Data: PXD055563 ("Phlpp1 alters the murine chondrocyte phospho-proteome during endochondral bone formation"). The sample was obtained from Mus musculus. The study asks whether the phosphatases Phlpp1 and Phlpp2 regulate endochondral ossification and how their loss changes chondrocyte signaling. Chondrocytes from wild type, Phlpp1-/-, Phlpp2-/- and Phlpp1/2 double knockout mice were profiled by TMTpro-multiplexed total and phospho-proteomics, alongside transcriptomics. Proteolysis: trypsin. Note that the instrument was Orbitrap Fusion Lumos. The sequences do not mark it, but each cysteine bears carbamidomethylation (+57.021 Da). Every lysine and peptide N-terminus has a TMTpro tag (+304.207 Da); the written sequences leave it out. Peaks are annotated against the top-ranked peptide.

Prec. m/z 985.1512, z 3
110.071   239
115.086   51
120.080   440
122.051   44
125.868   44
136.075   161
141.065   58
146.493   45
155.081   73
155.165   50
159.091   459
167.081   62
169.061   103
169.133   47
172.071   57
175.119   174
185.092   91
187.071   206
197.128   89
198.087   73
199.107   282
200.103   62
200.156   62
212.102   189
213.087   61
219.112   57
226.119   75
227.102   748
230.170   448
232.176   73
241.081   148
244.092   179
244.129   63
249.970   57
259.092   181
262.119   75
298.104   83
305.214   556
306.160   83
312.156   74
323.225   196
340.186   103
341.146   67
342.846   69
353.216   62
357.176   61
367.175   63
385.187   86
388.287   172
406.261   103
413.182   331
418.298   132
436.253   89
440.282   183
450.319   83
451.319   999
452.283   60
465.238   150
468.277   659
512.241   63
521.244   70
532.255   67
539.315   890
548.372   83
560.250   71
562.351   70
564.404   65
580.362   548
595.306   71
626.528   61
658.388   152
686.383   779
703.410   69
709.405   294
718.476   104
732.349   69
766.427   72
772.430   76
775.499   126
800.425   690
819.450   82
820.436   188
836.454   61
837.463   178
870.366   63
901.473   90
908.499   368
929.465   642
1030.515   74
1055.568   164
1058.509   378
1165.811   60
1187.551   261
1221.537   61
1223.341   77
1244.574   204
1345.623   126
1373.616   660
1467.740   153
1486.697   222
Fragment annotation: y1 +K (451.319), y2 +E (580.362), y3 +E (709.405), y4 +Q (837.463), y5 +A (908.499), y6 +F (1055.568), y9 +PEW (1467.740), b1 +Y (468.277), b2 +A (539.315), b3 +F (686.383), b4 +N (800.425), b5 +E (929.465), b6 +E (1058.509), b7 +E (1187.551), b8 +G (1244.574), b9 +E (1373.616), b10 +L (1486.697), y2-H2O (562.351), y4-H2O (819.450), y4-NH3 (820.436), a1 (440.282), a3 (658.388), a4 (772.430), a5 (901.473), a6 (1030.515), a9 (1345.623), int. EG-H2O (169.061), int. EG (187.071), int. PE-CO (199.107), int. AQ (200.103), int. AF (219.112), int. PE (227.102), int. EE-H2O (241.081), int. NE (244.092), int. EE (259.092), int. FN (262.119), int. ELP (340.186), int. PEW (413.182), int. PEWF (560.250), imm F (120.080), imm Y (136.075), imm W (159.091), cleaved tag (305.214)
Leading candidate: YAFNEEEGELPEWFAQEEK
Reliability: 0.99
Not ruled out: none close
Modified residues: only the fixed ones
Chemical formula: C123[13C]14H195N25[15N]4O43
Precursor error: +0.1 ppm
Intensity explained: 72%
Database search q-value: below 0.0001
Precursor neutral mass: 2952.432 Da